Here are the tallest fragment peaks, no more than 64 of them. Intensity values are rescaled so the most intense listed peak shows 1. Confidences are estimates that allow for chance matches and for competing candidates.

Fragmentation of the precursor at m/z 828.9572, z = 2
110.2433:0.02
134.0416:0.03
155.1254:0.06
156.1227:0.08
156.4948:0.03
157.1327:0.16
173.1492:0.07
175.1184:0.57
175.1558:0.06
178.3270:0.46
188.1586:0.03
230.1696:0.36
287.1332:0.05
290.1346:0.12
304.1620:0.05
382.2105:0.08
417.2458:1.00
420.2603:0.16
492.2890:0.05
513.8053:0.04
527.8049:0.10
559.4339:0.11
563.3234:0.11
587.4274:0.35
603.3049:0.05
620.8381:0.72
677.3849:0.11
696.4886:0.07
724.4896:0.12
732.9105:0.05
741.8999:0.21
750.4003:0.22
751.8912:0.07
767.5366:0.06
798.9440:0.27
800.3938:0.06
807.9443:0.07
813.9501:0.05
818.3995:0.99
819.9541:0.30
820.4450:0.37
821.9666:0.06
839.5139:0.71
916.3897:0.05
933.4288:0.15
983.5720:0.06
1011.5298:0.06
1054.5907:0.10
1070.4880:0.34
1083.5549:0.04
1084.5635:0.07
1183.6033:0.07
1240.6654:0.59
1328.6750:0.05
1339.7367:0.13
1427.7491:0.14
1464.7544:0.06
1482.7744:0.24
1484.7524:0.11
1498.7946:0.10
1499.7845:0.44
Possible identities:
1. [TMT6plex]-K[TMT6plex]HDSGAADLER, 99%
PTMs: a TMT 6/10/11-plex tag on the N-terminus and a TMT 6/10/11-plex tag on K1; Calculated monoisotopic mass: 1655.8997 Da; Error: +0.1 ppm; Intensity explained: 69%; Cleavages seen: 9 of 10; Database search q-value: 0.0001; Protein: Huntingtin-interacting protein K (HYPK, Q9NX55); Residues whose order the peaks leave open: S4-G5
Fragment annotation:
mz,ion
175.12,y1
230.17,whole tag
287.13,y2-NH3
304.16,y2
417.25,y3
492.29,b5^2+
527.80,b6^2+
559.43,a1
563.32,b7^2+
587.43,b1
603.30,y5
620.84,b8^2+
677.38,b9^2+
696.49,a2
724.49,b2
741.90,b10^2+
800.39,y8-H2O
818.40,y8
819.95,precursor-H2O^2+
820.45,precursor-NH3^2+
839.51,b3
916.39,y9-NH3
933.43,y9
983.57,b5
1054.59,b6
1070.49,y10
1240.67,b8
1482.77,b10

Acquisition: The sample originates from Homo sapiens. Proteins extracted in 8 M urea, reduced, alkylated, trypsin digested 14 h, TMT sixplex labelled, pooled, desalted, HPLC fractionated; nano-LC-MS/MS on Orbitrap Fusion Lumos in data-dependent acquisition. Conditions of this sample: material: cultured cells. Cleaved with trypsin. Spectra from Orbitrap Fusion Lumos, fragmentation method HCD.